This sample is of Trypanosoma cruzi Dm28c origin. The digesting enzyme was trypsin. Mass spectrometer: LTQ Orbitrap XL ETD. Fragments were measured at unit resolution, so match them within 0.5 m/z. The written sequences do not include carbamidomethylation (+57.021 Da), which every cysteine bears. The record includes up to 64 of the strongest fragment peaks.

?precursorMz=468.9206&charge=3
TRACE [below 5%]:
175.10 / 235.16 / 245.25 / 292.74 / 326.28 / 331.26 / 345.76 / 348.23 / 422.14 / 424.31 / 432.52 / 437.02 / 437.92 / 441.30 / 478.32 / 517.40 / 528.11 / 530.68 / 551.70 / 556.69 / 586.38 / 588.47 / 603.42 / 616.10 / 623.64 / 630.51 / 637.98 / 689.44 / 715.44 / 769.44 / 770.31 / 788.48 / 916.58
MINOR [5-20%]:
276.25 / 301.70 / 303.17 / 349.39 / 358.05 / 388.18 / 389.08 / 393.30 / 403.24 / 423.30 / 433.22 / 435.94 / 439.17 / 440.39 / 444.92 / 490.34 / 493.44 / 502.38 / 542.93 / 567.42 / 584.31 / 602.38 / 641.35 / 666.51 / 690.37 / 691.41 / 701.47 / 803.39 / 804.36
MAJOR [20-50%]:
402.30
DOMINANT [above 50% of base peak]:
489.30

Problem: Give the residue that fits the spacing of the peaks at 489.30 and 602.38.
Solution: It works out to 113.08, which fits leucine or isoleucine (L/I) (residue mass 113.08).

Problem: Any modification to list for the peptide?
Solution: Modifications to report: none.

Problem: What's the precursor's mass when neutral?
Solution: M = (m/z − 1.00728) × 3 = 1403.740 Da.

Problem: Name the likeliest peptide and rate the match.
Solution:
1. FKDSPDLLSVQR, 99%

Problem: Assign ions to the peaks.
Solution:
* 175.10 = y1
* 276.25 = b2
* 301.70 = y5^2
* 303.17 = y2
* 345.76 = b6^2
* 402.30 = y3
* 403.24 = y3+i
* 478.32 = b4
* 489.30 = y4
* 490.34 = y4+i
* 502.38 = b9^2
* 602.38 = y5
* 603.42 = y5+i
* 690.37 = b6
* 691.41 = b6+i
* 715.44 = y6
* 803.39 = b7
* 804.36 = b7+i
* 916.58 = b8

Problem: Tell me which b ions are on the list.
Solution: b2, b4, b6, b7, b8 and b9.

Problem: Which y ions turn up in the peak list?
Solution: y1, y2, y3, y4, y5 and y6.

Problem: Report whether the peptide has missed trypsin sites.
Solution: 1 skipped, after K2.